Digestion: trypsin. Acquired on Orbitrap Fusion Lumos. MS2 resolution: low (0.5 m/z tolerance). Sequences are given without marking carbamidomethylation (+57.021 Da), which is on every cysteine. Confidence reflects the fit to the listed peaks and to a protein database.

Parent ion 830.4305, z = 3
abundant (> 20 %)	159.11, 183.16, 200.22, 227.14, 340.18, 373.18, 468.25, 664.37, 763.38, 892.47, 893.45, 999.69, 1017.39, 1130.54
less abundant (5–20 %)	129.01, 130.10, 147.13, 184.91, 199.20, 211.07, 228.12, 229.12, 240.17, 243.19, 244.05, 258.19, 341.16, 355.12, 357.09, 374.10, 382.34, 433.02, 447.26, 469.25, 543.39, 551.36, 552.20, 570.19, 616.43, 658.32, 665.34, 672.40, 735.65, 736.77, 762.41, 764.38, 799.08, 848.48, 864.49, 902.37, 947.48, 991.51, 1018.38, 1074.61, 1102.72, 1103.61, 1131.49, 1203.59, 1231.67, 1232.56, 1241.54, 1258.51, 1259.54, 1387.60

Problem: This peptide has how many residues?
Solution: Residue count: 22.

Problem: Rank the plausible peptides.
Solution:
1. TPRPVIVEPLEQLDDEDGLPEK, probability 0.99

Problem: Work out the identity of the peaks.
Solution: 147.13 y1 | 373.18 y3 | 543.39 y5 | 658.32 y6 | 902.37 y8 | 1017.39 y9 | 1130.54 y10 | 1258.51 y11 | 1387.60 y12 | 199.20 b2 | 551.36 b5 | 664.37 b6 | 763.38 b7 | 382.34 b7^2 | 892.47 b8 | 1102.72 b10 | 1231.67 b11 | 616.43 b11^2 | 736.77 b13^2 | 130.10 y1-17 | 468.25 y4-18 | 1241.54 y11-17 | 1074.61 a10 | 355.12 b3 or y3-18 | 374.10 y3 isotope | 665.34 b6 isotope | 764.38 b7 isotope | 893.45 b8 isotope | 1018.38 y9 isotope | 1103.61 b10 isotope | 1131.49 y10 isotope | 1232.56 b11 isotope | 1259.54 y11 isotope

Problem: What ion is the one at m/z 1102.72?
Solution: Ion b10 is the peak at m/z 1102.72: the first 10 residues (TPRPVIVEPL), charge 1+.

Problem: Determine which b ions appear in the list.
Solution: b2, b5, b6, b7, b8, b10, b11 and b13.

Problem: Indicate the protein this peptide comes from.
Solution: Splicing factor, proline- and glutamine-rich (SFPQ, P23246), residues 441 to 462.

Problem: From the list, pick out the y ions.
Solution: y1, y3, y5, y6, y8, y9, y10, y11 and y12.